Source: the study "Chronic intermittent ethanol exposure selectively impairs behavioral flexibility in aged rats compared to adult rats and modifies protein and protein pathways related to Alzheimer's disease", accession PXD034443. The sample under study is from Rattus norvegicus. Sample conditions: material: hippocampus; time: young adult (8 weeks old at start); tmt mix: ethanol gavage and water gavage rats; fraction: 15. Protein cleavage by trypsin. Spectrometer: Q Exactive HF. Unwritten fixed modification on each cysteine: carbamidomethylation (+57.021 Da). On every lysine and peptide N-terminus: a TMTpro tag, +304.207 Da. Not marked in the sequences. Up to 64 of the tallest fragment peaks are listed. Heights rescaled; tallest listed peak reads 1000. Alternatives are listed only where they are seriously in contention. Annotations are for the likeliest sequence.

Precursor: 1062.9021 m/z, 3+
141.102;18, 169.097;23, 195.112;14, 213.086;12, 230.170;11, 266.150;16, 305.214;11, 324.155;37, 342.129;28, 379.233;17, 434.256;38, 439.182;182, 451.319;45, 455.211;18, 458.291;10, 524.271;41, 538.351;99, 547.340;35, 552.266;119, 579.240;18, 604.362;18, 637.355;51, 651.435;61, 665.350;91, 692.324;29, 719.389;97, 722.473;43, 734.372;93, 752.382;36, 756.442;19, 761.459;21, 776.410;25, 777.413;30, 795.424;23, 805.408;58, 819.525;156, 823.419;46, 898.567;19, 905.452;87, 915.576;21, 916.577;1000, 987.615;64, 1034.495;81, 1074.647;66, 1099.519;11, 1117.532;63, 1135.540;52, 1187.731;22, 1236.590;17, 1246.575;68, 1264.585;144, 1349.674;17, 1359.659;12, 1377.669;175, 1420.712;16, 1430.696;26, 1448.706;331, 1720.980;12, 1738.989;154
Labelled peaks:
y1 +K: 451.319
y2 +S: 538.351
y3 +L: 651.435
y4 +A: 722.473
y5 +P: 819.525
y6 +P: 916.577
y7 +A: 987.615
y8 +S: 1074.647
y9 +L: 1187.731
y14: 1738.989
b1 +E: 434.256
b2 +L: 547.340
b3 +G: 604.362
b4 +D: 719.389
b5 +G: 776.410
b6 +E: 905.452
b7 +E: 1034.495
b8 +T: 1135.540
b9 +E: 1264.585
b10 +L: 1377.669
b11 +A: 1448.706
y6-H2O: 898.567
y14-H2O: 1720.980
b8-H2O: 1117.532
b9-H2O: 1246.575
b10-H2O: 1359.659
b11-H2O: 1430.696
a9: 1236.590
a10: 1349.674
a11: 1420.712
int AP-CO: 141.102
int AP: 169.097
int PP: 195.112
int APP: 266.150
int PPE: 324.155
int PED: 342.129
int LAPP: 379.233
int PPED: 439.182
int PEDL: 455.211
int PPEDL: 552.266
int PPEDLL: 665.350
cleaved tag: 305.214
Assignment: ELGDGEETELAPPEDLLSAPPALSK (99%)
Molecular formula: C128[13C]14H230N28[15N]4O49
Precursor mass error: +0.1 ppm
Share of listed intensity explained: 87%
Bond coverage: 20 of 24
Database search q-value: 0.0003